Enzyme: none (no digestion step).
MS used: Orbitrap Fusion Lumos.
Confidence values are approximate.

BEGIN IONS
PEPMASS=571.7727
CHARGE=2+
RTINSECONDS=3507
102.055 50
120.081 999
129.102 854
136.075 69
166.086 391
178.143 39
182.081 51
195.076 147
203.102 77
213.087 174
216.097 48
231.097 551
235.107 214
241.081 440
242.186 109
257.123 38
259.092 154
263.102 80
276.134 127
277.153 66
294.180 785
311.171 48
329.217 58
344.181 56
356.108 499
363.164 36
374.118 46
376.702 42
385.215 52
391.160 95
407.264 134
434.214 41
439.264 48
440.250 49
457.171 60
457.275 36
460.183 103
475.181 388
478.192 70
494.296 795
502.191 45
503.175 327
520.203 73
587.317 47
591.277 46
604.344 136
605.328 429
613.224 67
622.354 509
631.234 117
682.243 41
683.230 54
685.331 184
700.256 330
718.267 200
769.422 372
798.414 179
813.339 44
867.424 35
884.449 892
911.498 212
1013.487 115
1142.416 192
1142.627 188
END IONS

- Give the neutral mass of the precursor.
  The m/z less the proton mass (1.00728), all multiplied by 2, is 1141.531 Da.

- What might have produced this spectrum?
  - EEDFQSLKF (0.99)

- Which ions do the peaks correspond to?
  102.06: a(1), 120.08: F immonium, 166.09: y(1), 216.10: QS internal, 231.10: a(2), 235.11: DF-CO internal, 241.08: b(2)-H2O, 242.19: LK internal, 259.09: b(2), 263.10: DF internal, 276.13: FQ internal, 277.15: y(2)-NH3, 294.18: y(2), 329.22: SLK internal, 356.11: b(3)-H2O, 363.16: FQS internal, 374.12: b(3), 376.70: y(6)-NH3++, 385.22: y(6)++, 391.16: DFQ internal, 407.26: y(3), 434.21: y(7)-NH3++, 457.28: QSLK internal, 478.19: DFQS internal, 494.30: y(4), 503.18: b(4)-H2O, 520.20: EDFQ internal, 604.34: y(5)-H2O, 605.33: y(5)-NH3, 622.35: y(5), 631.23: b(5)-H2O, 718.27: b(6)-H2O, 769.42: y(6), 867.42: y(7)-NH3, 884.45: y(7), 1013.49: y(8)

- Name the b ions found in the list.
  b2 and b3.

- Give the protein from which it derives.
  Spindle assembly abnormal protein 6 homolog (SASS6, Q6UVJ0), residues 64 to 72.

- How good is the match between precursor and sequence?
  The error is +1.5 ppm, given a calculated m/z of 571.7719.

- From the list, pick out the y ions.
  y1, y2, y3, y4, y5, y6, y7 and y8.